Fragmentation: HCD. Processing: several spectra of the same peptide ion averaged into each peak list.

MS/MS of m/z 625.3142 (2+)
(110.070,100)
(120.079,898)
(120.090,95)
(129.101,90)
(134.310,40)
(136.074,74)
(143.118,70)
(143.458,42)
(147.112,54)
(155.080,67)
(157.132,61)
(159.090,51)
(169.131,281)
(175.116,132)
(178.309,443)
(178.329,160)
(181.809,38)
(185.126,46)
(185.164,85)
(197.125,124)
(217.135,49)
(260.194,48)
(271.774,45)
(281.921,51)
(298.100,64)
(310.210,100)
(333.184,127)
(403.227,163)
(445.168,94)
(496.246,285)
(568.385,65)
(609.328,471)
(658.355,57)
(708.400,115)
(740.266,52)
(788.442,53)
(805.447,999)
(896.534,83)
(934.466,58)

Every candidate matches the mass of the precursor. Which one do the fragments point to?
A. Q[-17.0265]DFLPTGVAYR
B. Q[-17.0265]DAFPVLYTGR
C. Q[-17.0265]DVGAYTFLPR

Result: B, Q[-17.0265]DAFPVLYTGR. Tally of matched b and y ions: 1 for A, 9 for B and 1 for C.

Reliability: very high
Identified fragments:
- y7, 805.447
- imm(F), 120.079
- y5, 609.328
- y4, 496.246
- internal PV-28, 169.131
- y7^2+, 403.227
- y1, 175.116
- y3, 333.184
- internal PV, 197.125
- y6, 708.400
- internal PVL, 310.210
- b4, 445.168
- imm(Y), 136.074
- b3, 298.100